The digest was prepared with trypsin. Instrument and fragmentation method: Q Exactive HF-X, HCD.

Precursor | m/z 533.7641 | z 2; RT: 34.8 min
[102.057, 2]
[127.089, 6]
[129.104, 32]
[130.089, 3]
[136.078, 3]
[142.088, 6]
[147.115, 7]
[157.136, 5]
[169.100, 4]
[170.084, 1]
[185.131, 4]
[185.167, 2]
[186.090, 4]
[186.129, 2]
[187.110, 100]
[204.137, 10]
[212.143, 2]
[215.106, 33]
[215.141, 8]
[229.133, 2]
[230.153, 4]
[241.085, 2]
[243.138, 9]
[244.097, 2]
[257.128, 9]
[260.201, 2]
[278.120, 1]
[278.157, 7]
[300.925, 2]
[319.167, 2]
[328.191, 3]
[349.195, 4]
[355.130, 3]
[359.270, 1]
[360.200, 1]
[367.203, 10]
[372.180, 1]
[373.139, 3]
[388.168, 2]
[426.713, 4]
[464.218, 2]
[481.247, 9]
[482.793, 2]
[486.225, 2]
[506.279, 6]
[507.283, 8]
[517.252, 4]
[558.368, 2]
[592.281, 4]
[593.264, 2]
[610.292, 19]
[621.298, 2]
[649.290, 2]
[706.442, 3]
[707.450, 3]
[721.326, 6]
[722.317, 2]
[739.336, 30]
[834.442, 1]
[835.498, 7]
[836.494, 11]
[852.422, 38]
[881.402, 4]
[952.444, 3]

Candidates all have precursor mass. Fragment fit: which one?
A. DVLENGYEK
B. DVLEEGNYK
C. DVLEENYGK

The answer is C. b and y ions matched to peaks: 7 for A, 8 for B and 10 for C.

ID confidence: secure
Ions assigned: y1 147.115; y2 204.137; y3 367.203; y4 481.247; y5 610.292; y6 739.336; y7 852.422; y7++ 426.713; b2 215.106; b3 328.191; y1-H2O 129.104; y1-NH3 130.089; y4-NH3 464.218; y5-H2O 592.281; y5-NH3 593.264; y6-H2O 721.326; a2 187.110; int(LE-CO) 215.141; int(LE) 243.138; int(EN) 244.097; int(NY) 278.120; int(EEN-H2O) 355.130; int(LEE) 372.180; int(EEN) 373.139; int(LEEN) 486.225; imm E 102.057; imm Y 136.078